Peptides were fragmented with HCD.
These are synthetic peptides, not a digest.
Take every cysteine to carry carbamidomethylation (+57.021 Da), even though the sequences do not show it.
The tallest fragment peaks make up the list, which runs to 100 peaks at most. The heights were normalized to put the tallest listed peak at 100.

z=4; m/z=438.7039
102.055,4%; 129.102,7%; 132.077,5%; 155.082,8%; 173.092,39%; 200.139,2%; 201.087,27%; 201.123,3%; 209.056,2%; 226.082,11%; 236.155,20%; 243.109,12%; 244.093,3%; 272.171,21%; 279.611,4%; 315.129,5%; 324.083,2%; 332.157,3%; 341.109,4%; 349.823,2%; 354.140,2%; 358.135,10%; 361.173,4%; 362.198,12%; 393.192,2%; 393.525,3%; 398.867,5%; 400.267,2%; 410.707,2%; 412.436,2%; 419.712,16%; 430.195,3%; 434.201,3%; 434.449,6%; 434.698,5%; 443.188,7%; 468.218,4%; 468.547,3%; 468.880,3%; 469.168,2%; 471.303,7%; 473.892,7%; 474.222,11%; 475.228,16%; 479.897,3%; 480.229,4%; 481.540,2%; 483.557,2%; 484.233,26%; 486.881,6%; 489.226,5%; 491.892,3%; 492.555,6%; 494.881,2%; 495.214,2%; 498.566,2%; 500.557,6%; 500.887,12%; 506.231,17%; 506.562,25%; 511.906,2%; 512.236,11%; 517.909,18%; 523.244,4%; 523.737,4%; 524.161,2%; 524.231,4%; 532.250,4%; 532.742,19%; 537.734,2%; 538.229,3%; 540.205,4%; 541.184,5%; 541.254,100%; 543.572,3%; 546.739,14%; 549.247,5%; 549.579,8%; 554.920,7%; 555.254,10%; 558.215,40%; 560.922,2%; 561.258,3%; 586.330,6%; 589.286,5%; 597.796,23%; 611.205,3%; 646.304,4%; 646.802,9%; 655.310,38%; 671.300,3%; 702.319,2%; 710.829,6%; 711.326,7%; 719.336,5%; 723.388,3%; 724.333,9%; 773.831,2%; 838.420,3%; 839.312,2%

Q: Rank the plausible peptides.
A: AENQDLNEDHDAKPR (almost certain)

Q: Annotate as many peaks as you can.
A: 272.17 = y2; 400.27 = y3; 471.30 = y4; 236.16 = y4++; 586.33 = y5; 723.39 = y6; 362.20 = y6++; 838.42 = y7; 419.71 = y7++; 484.23 = y8++; 541.25 = y9++; 361.17 = y9+++; 597.80 = y10++; 398.87 = y10+++; 655.31 = y11++; 719.34 = y12++; 479.90 = y12+++; 517.91 = y13+++; 560.92 = y14+++; 201.09 = b2; 315.13 = b3; 443.19 = b4; 558.22 = b5; 671.30 = b6; 410.71 = y7-H2O++; 475.23 = y8-H2O++; 532.25 = y9-H2O++; 532.74 = y9-NH3++; 589.29 = y10-NH3++; 646.30 = y11-H2O++; 646.80 = y11-NH3++; 710.83 = y12-NH3++; 540.21 = b5-H2O; 541.18 = b5-NH3; 173.09 = a2; 434.20 = parent-H2O++++; 434.45 = parent-NH3++++; 200.14 = internal AK; 226.08 = internal EN-H2O; 243.11 = internal NQ; 244.09 = internal EN; 358.14 = internal NQD; 102.06 = immonium E; 434.70 = parent-NH3++++ isotope; 480.23 = y12+++ isotope; 561.26 = y14+++ isotope; 711.33 = y12-NH3++ isotope

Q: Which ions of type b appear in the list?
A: b2, b3, b4, b5 and b6.

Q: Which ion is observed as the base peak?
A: The peak at m/z 541.254 is the ion y9++, which here means the last 9 residues (NEDHDAKPR), charge 2+.